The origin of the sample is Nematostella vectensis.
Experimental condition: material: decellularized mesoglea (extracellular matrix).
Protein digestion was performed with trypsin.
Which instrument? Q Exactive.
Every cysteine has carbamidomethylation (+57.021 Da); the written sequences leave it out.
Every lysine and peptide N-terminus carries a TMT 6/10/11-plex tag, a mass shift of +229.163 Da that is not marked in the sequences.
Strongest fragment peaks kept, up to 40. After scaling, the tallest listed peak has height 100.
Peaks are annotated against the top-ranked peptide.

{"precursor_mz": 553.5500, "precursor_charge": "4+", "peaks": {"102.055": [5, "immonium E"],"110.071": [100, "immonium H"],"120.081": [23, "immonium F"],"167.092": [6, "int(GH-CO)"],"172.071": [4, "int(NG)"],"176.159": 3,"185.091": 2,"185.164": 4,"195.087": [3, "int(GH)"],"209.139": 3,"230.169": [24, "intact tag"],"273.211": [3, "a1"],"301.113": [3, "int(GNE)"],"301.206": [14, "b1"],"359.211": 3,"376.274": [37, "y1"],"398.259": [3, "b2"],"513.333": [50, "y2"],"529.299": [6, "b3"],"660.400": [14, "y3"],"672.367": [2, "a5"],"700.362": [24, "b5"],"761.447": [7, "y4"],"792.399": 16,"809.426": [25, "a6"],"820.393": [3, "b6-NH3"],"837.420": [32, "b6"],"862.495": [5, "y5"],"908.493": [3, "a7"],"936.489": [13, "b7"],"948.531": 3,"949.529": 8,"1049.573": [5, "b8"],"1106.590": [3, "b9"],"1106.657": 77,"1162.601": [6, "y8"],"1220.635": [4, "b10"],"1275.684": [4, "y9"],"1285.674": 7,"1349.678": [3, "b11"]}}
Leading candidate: APMNGHVIGNETTFHK, probability 99%
Elemental formula: C92[13C]8H157N25[15N]2O27S
Error: +1.7 ppm
Explained intensity: 77%
Bond coverage: 14 of 15
Source protein: Sushi domain-containing protein (NEMVEDRAFT_v1g20002, A7SIF8)
Organism: Nematostella vectensis
Order not fixed by the main ion series: N4-G5